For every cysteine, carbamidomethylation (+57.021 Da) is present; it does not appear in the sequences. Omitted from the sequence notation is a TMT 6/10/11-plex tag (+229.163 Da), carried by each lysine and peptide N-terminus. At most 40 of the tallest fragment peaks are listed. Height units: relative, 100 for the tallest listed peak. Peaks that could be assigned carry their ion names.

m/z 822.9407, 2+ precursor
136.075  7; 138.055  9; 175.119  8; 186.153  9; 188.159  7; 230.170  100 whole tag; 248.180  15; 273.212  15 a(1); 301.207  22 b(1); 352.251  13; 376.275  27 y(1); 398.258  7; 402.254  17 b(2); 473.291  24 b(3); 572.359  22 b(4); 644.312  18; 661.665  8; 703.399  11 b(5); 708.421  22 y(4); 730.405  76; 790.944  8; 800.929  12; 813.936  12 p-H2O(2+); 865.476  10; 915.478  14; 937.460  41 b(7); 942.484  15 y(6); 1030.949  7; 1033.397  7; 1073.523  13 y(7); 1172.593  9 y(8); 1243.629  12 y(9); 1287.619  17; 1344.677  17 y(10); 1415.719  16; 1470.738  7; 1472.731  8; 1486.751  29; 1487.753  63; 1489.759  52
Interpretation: ATAVMPDGQFK with a sodium ion in place of a proton (+21.982 Da) (unlocalised)
Confidence in the match: very likely
Source protein: Peroxiredoxin-1 (Prdx1, P35700)
Organism: Mus musculus

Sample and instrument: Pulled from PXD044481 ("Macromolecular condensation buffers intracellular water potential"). The sample is from Mus musculus. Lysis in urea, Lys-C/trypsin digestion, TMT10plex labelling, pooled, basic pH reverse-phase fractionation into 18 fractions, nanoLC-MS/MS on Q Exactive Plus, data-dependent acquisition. Experimental condition: material: primary lung fibroblasts; tmt channels: control, hypoosmotic, hyperosmotic, low temperature, high temperature (duplicates) mixed in one run. Digestion protease: trypsin. The fragments were produced by HCD.